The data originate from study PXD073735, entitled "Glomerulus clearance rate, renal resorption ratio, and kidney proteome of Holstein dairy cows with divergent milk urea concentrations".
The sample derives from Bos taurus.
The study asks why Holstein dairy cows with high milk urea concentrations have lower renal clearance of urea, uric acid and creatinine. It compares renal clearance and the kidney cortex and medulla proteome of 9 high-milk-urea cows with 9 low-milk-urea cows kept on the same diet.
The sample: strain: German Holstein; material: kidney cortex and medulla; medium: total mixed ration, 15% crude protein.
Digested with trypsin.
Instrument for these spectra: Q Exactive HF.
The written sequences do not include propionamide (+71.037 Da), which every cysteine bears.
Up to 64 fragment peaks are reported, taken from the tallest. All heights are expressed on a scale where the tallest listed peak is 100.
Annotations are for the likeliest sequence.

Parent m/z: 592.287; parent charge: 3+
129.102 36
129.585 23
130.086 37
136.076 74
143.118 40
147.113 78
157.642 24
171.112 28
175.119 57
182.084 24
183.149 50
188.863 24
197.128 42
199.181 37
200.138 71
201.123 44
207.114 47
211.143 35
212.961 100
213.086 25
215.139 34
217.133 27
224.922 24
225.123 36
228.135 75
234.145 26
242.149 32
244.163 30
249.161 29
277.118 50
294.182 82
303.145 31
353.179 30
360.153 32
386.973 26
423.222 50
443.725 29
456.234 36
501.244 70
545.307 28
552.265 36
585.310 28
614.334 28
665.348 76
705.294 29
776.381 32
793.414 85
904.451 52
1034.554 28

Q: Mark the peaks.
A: 147.113 -> y1 +K | 294.182 -> y2 +F | 423.222 -> y3 +E | 552.265 -> y4 +E | 665.348 -> y5 +L | 793.414 -> y6 +Q | 1034.554 -> y8 +LQ | 129.102 -> y1-H2O | 130.086 -> y1-NH3 | 776.381 -> y6-NH3 | 904.451 -> y7-NH3 | 207.114 -> a2

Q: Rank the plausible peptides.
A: FSTEFELQQLEEFK - high, 99%